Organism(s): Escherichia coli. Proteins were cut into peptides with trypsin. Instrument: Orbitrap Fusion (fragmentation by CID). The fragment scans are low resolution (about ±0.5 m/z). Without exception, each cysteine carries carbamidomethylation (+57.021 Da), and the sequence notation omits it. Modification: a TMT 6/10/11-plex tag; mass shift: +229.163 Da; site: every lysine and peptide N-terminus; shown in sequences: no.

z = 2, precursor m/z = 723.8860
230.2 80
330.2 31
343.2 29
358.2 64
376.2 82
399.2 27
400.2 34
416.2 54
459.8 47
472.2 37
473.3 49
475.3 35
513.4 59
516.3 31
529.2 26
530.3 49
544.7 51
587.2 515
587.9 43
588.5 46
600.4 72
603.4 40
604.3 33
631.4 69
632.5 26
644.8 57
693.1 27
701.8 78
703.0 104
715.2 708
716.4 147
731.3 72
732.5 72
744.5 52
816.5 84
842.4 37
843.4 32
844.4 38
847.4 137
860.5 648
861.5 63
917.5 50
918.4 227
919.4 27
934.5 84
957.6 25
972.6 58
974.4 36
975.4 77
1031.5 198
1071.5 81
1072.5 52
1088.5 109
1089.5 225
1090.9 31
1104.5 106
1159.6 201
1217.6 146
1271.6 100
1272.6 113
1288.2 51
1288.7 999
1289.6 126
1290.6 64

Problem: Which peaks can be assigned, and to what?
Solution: 715.2 is prec-H2O(2+), 860.5 is y8, 587.2 is b3, 918.4 is b6, 1089.5 is y10, 1159.6 is b9, 1031.5 is b7, 847.4 is b5, 1272.6 is b10, 1088.5 is b8, 1071.5 is b8-NH3 or y10-H2O, 975.4 is y9, 600.4 is y6, 731.3 is y7, 358.2 is b1, 861.5 is y8 isotope, 416.2 is y4, 842.4 is y8-H2O, 472.2 is b2, 330.2 is a1, 399.2 is y4-NH3, 919.4 is b6 isotope, 957.6 is y9-H2O

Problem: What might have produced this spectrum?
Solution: QNDEMALGALR
Estimated probability: 99%
Not ruled out: none

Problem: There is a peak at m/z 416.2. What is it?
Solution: m/z 416.2 is identified as y4, representing the last 4 residues (GALR), charge 1+.